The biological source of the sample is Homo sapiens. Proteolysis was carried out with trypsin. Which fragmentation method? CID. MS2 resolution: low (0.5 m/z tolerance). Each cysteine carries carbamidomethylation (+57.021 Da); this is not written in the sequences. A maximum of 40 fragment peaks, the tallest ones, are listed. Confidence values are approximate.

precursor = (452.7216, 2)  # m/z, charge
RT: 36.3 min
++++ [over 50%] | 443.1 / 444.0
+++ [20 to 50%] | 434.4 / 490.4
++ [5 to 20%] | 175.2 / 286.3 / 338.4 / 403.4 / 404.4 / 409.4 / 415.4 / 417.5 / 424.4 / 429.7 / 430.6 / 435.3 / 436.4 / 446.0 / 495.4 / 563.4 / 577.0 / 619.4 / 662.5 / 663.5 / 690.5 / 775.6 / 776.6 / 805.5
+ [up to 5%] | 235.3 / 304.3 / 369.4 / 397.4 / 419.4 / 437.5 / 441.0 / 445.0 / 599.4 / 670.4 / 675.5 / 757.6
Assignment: VN(+0.98)AESVER 99%
Modified residues: deamidation on N2 | Chemical formula: C36H61N11O16 | Error: -1.2 ppm | Share of listed intensity explained: 18% | Protein match: Tumor necrosis factor receptor superfamily member 11B (TNFRSF11B, O00300) | Location: 232-239
Labelled peaks: y1 (175.2), y2 (304.3), b4-H2O (397.4), y3 (403.4), b4 (415.4), y4 (490.4), y5 (619.4), y6 (690.5), y7 (805.5)